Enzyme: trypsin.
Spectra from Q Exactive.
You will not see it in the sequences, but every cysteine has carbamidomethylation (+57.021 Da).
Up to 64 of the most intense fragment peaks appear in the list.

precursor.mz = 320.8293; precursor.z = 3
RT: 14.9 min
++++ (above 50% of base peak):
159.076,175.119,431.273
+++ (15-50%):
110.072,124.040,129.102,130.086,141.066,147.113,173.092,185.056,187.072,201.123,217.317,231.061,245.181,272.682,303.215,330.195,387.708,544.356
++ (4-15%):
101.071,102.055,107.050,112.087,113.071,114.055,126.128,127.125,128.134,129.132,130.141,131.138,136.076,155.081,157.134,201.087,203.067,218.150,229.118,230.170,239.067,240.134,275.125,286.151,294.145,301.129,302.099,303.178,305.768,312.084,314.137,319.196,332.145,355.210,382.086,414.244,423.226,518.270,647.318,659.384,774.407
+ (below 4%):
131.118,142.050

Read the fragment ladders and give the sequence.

In neutral form, the 3+ precursor at m/z 320.8293 has a mass of 959.466 Da.

Start at 19.018 (water plus a proton) and follow the y series from the C-terminus:
y1 175.119: +156.101 = R
y2 303.215: +128.096 = K
y3 431.273: +128.058 = Q
y4 544.356: +113.083 = L/I
y5 659.384: +115.028 = D
y6 774.407: +115.023 = D
How far from the last y ion to MH+? 186.07 = maybe W, or A + D, or E + G; order not shown

Reading from the N-terminal end, the b series starts at a proton (1.007):
b(n) 187.072: +186.065 = maybe W, or A + D, or E + G; order not shown
b(n) 302.099: +115.027 = D

Reading, N- to C-terminus: <gap 186.065>DDLQKR (unresolved stretches are given as masses). Read L as L or I.

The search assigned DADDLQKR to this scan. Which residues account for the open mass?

DA accounts for the 186.065 gap (calc. 186.064).
Peptide mass: 959.467 Da (calculated).

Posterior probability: 0.99
Fragment ions: imm(Q) at 101.071; imm(R-NH3) at 112.087; a(2)+ at 159.076; y(1)+ at 175.119; b(2)+ at 187.072; y(4)++ at 272.682; b(3)+ at 302.099; y(2)+ at 303.215; y(5)++ at 330.195; y(6)++ at 387.708; y(3)-NH3+ at 414.244; y(7)++ at 423.226; y(3)+ at 431.273; y(4)+ at 544.356; y(5)+ at 659.384; y(6)+ at 774.407